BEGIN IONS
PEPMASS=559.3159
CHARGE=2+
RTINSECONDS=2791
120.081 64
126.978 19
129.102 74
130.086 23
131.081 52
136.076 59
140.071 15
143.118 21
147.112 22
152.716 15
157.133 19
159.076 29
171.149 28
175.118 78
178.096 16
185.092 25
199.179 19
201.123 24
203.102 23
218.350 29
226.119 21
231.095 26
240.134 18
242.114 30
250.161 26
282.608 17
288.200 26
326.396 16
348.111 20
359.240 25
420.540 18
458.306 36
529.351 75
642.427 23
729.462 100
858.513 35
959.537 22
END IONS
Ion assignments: a2 131.081, b2 159.076, y1 175.118, internal-SL 201.123, internal-TE-CO 203.102, internal-TE 231.095, b3-H2O 242.114, y2 288.200, y3 359.240, y4 458.306, y5 529.351, y6 642.427, y7 729.462, y8 858.513, y9 959.537
Best candidate: SATESLAVALR
Conf.: 99%
Mods: none
Chemical formula: C47H84N14O17
Mass error: +3.0 ppm
Bonds covered: 9 of 10
Stretches of unproven order: S1-A2

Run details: Conditions of this sample: material: conidial surface peptides (trypsin shaving); medium: potato dextrose agar. Cleavage enzyme: trypsin. Recorded on Q Exactive HF.